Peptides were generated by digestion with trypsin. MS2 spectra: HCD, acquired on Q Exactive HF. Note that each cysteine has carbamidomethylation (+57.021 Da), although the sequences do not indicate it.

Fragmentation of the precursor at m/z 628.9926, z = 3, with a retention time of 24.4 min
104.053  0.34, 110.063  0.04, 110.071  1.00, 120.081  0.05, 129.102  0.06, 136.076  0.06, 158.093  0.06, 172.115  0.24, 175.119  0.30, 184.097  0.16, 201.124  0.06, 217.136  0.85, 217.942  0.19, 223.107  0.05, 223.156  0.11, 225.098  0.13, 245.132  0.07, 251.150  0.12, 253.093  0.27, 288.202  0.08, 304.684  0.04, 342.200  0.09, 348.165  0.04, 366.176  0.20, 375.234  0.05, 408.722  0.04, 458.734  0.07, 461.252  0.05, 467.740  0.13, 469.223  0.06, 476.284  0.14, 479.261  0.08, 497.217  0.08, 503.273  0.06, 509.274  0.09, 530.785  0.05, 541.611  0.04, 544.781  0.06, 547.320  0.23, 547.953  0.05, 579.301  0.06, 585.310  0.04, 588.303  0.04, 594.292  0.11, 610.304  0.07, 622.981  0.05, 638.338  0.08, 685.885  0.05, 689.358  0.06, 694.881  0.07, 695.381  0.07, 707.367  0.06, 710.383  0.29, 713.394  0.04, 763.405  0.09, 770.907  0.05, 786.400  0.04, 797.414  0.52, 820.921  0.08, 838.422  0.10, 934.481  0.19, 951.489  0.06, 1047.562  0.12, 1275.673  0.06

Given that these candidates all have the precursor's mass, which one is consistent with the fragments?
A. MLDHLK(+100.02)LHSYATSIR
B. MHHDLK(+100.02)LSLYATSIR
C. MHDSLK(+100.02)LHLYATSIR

Candidate A, MLDHLK(+100.02)LHSYATSIR. How many b and y ions match? 22 for A, 7 for B and 7 for C.

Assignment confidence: 90%
Fragment matches: [(104.05, "imm. M"), (110.07, "imm. H"), (136.08, "imm. Y"), (158.09, "y1-NH3"), (175.12, "y1"), (201.12, "SI internal"), (217.14, "a2"), (223.16, "HL-CO internal"), (225.10, "HS internal"), (245.13, "b2"), (251.15, "HL internal"), (253.09, "DH internal"), (288.20, "y2"), (342.20, "LK(+100.02) internal"), (366.18, "LDH internal"), (375.23, "y3"), (458.73, "y8-H2O++"), (467.74, "y8++"), (469.22, "a4"), (476.28, "y4"), (479.26, "HLK(+100.02) internal"), (497.22, "b4"), (509.27, "y12+++"), (544.78, "b8++"), (547.32, "y5"), (585.31, "y14+++"), (588.30, "b9++"), (594.29, "DHLK(+100.02) internal"), (610.30, "b5"), (622.98, "parent-H2O+++"), (638.34, "y10++"), (694.88, "y11++"), (695.38, "y11++ M+1"), (710.38, "y6"), (763.41, "y12++"), (797.41, "y7"), (820.92, "y13++"), (838.42, "b6"), (934.48, "y8"), (951.49, "b7"), (1047.56, "y9"), (1275.67, "y10")]